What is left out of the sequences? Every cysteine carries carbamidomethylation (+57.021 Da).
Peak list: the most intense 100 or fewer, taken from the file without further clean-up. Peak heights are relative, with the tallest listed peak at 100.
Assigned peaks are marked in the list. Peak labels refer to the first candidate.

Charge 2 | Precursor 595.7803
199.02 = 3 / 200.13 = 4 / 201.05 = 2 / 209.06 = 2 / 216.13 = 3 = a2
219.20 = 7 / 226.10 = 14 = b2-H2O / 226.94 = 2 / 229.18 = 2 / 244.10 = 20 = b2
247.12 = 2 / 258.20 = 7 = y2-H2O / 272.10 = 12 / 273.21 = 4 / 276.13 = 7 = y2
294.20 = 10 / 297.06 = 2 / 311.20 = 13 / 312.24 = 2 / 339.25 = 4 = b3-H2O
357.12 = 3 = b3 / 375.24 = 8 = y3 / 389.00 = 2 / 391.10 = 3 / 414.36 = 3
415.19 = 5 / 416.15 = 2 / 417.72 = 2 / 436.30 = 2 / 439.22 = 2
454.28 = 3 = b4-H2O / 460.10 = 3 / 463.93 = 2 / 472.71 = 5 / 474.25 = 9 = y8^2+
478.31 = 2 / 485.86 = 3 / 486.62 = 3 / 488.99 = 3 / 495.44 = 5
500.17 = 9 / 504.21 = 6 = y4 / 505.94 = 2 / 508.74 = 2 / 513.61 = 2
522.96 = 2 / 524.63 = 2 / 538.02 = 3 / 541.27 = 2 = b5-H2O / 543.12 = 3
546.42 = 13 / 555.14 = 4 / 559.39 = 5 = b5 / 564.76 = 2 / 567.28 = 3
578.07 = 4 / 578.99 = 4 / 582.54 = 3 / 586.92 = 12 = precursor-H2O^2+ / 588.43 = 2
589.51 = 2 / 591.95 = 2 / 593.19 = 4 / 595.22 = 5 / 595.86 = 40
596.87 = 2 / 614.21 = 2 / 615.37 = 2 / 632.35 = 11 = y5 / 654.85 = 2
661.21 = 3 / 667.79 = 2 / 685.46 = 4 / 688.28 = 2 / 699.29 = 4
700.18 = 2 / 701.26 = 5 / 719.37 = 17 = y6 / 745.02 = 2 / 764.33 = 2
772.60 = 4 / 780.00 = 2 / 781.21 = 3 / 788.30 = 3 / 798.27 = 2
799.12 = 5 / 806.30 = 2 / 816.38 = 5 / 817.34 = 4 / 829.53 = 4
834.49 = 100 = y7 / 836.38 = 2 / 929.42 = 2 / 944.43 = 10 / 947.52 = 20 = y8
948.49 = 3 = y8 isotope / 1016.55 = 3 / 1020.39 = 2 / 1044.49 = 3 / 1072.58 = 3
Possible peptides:
1. ENIN[Deamidated]SQEVEK (0.99)
Modified residues: deamidation on N4; Formula: C48H79N13O22; Precursor mass error: -0.2 ppm; Matched intensity: 45%; Backbone bonds with an ion: 7 of 9; Source protein: Pinin (Pnn, O35691); Measured neutral mass: 1189.546 Da; Order not fixed by the main ion series: E1-N2, E9-K10

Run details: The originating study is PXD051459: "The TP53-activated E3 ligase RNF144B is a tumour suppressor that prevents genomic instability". Sample origin: Mus musculus. The sample: material: oncogene-expressing (E1A, HRas G12V) mouse embryonic fibroblasts; genotype: control shRNA (Renilla); medium: DMEM with 10% FBS. The digest was prepared with trypsin. Acquisition details: instrument Orbitrap Eclipse, fragmentation HCD. Fragment tolerance: 0.5 m/z.